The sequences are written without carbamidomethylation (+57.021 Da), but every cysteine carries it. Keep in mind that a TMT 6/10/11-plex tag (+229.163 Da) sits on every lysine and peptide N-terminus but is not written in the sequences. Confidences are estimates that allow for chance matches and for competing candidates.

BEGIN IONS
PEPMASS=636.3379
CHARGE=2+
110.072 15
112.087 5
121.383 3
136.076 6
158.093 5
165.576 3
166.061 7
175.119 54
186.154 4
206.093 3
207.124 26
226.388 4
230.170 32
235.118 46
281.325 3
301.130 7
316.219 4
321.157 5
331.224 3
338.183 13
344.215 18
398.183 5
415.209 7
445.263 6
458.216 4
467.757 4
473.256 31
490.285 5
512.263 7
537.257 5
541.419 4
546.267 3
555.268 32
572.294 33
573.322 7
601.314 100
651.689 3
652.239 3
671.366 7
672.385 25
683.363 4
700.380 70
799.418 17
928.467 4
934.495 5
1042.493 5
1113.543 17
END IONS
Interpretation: NEQVPHYR (near certain, 99%)
Elemental formula: C53[13C]4H87N16[15N]O16
Calculated mass: 1270.6621 Da
Precursor error: -0.7 ppm
Intensity explained: 87%
Cleavages seen: 6 of 7
Protein's organism: Homo sapiens
Cleavage: one end was not made by the enzyme
Peaks accounted for: 110.072 H immonium; 112.087 R-NH3 immonium; 136.076 Y immonium; 158.093 y1-NH3; 175.119 y1; 207.124 int. PH-CO; 230.170 tag ion; 235.118 int. PH; 301.130 int. HY; 316.219 a1; 321.157 y2-NH3; 338.183 y2; 344.215 b1; 398.183 int. PHY; 445.263 a2; 458.216 y3-NH3; 467.757 b6^2; 473.256 b2; 555.268 y4-NH3; 572.294 y4; 573.322 a3; 601.314 b3; 671.366 y5; 672.385 a4; 683.363 b4-NH3; 700.380 b4; 799.418 y6; 928.467 y7; 934.495 b6

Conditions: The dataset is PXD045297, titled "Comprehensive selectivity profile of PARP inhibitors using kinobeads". organism=Homo sapiens. Conditions of this sample: material: lysate mix of HEK293, K-562, HepG2 cells and placenta; method: kinobeads pull-down, TMT labelled. Digest: trypsin.